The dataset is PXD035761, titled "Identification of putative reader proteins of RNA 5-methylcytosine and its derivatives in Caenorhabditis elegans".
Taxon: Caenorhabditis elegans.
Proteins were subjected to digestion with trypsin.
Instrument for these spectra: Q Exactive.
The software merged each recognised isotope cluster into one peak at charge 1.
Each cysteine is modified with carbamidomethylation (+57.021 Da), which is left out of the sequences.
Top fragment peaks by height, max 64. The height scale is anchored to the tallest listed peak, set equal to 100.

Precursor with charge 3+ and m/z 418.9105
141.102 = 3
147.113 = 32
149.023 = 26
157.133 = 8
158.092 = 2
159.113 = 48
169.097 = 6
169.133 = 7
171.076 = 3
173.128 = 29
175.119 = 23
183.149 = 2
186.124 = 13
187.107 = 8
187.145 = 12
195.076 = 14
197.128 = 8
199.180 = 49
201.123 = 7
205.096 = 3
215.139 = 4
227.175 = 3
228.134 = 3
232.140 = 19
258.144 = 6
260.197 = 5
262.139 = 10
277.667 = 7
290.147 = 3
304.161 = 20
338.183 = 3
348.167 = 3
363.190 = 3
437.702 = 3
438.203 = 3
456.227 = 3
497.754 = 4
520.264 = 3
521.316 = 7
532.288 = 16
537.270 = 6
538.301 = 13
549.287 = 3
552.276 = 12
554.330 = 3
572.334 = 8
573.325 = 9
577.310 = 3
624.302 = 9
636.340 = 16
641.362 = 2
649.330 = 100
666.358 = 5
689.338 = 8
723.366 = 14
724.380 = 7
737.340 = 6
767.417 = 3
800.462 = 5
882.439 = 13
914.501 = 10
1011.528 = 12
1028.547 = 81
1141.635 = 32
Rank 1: LINNARPLTDK (near certain, 99%)
Intensity explained: 31% | Backbone bonds with an ion: 8 of 10 | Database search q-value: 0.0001 | Precursor neutral mass: 1253.710 Da
Interpreted peaks:
mz,ion
147.113,y1
199.180,a2
227.175,b2
262.139,y2
363.190,y3
456.227,NNAR internal
573.325,y5
800.462,y7
914.501,y8
1011.528,y9-NH3
1028.547,y9
1141.635,y10